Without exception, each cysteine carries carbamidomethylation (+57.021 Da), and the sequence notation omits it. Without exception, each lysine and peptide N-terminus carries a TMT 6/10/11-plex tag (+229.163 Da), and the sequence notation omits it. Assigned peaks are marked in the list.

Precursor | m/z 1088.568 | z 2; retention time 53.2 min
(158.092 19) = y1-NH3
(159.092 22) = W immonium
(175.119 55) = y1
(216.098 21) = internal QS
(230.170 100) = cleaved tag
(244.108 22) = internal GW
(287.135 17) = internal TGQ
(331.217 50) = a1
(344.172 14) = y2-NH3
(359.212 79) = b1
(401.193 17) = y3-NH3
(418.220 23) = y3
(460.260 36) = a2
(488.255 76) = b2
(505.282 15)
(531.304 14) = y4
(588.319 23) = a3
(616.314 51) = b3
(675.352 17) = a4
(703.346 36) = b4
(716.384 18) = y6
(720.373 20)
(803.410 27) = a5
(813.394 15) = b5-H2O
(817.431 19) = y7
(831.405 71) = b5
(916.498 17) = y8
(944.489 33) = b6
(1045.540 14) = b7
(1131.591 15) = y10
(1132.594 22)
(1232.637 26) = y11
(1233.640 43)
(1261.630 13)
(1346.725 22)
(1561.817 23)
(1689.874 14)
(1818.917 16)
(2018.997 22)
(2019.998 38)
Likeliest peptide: EEQSQITSQVTGQIGWR [confident, 99%]
Modifications: only the fixed ones; Formula: C90[13C]4H151N26[15N]O32; Share of listed intensity explained: 79%; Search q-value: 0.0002; Protein: AP-2 complex subunit mu (Ap2m1, P84091); Location: 146-162; Organism: Mus musculus; Observed mass: 2175.121 Da; Order not fixed by the main ion series: S8-Q9, G12-Q13, G15-W16

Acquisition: The sample was prepared from Mus musculus. Experimental condition: run type: fraction series; material: hippocampus; time: 12 months of age; extract: RIPA-insoluble fraction (8 M urea, 2% SDS); tmt mix: wild type and N40K transgenic; fraction: 36. The peptides come from proteins digested with trypsin. The mass spectrometer used was Q Exactive HF, with HCD as the fragmentation method.